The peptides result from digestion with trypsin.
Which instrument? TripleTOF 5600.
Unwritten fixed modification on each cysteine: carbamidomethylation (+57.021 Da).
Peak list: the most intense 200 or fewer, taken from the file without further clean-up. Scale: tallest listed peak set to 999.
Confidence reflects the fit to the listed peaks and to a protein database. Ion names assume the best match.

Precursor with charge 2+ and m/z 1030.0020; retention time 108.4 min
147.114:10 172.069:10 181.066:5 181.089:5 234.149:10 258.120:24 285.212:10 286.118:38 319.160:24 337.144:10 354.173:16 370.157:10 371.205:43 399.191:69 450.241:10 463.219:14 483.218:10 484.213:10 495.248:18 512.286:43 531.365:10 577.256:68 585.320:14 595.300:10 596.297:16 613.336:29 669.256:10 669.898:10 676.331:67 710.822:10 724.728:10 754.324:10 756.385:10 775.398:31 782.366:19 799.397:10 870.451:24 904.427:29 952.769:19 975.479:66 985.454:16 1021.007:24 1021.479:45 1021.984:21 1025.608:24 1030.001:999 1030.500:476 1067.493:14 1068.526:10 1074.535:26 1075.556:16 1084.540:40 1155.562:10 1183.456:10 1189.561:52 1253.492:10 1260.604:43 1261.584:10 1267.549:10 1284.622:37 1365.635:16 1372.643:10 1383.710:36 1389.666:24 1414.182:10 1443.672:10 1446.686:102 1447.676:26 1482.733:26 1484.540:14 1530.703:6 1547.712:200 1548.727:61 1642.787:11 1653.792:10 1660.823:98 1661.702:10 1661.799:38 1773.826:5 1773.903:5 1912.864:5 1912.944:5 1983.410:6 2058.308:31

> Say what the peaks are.
precursor++ 1030.00
precursor++ M+1 1030.50
y16 1547.71
y15 1446.69
y17 1660.82
b4 399.19
y6 577.26
y7 676.33
y10 975.48
y16 M+1 1548.73
y12 1189.56
precursor-NH3++ 1021.48
a4 371.21
y13 1260.60
b5 512.29
b11 1084.54
b3 286.12
b13 1284.62
y8 775.40
b6 613.34
y9 904.43
y11 1074.54
b15 1482.73
precursor-H2O++ 1021.01
y14 1389.67
a3 258.12
y3 319.16
b9 870.45
precursor-NH3++ M+1 1021.98
b8-NH3 782.37
b5-NH3 495.25
b6-NH3 596.30
b10 985.45
y5 463.22
b11-NH3 1067.49
y17-H2O 1642.79
y1 147.11
b2 172.07
y12++ 595.30
b8 799.40
b12 1155.56
y14-NH3 1372.64
b17 1653.79
y16-NH3 1530.70
y18 1773.90
b20 1912.86

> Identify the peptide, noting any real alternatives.
GNNIITGEADVAEVVNGSGDK
Certainty: 0.99

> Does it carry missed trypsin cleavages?
The peptide contains none.